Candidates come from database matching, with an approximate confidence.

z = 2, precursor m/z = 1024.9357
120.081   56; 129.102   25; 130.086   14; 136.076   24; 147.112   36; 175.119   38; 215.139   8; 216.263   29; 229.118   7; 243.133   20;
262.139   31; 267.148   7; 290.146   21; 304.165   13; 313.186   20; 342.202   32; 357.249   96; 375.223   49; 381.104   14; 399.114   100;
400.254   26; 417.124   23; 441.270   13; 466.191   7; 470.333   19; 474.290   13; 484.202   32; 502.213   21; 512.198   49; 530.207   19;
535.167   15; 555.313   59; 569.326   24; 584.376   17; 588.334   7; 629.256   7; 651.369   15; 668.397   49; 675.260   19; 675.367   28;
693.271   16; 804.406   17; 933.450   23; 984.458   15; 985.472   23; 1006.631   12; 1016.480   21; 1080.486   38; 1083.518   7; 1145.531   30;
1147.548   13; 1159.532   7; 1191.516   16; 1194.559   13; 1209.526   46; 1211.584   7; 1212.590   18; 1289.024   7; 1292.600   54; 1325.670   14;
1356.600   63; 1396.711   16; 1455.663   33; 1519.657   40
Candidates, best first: {"EGN(deam)DLYFEM(ox)EESNVLDK": "fairly high, 95%"}
Share of listed intensity explained: 57% | Backbone bonds with an ion: 13 of 16 | Neutral mass: 2047.857 Da
Assigned peaks: 147.112 y1; 262.139 y2; 375.223 y3; 474.290 y4; 588.334 y5; 675.367 y6; 804.406 y7; 933.450 y8; 1080.486 y9; 1209.526 y10; 1356.600 y11; 1519.657 y12; 417.124 b4; 530.207 b5; 693.271 b6; 129.102 y1-H2O; 130.086 y1-NH3; 1016.480 y9-CH4SO; 1145.531 y10-CH4SO; 1191.516 y10-H2O; 1292.600 y11-CH4SO; 1455.663 y12-CH4SO; 399.114 b4-H2O; 512.198 b5-H2O; 675.260 b6-H2O; 502.213 a5; 229.118 internal DL; 535.167 internal EM(ox)EE; 120.081 imm. F; 136.076 imm. Y

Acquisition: Conditions of this sample: organism: microbial mat metagenome (Epsilon- and Gammaproteobacteria); material: filamentous microbial biofilm; setting: shallow-water marine gas vent, about 3 m depth; extract: total protein, Laemmli buffer and urea, in-gel trypsin digest; method: label-free nanoLC-MS/MS, C18, Q Exactive HF, data-dependent acquisition. Proteins were proteolysed with trypsin.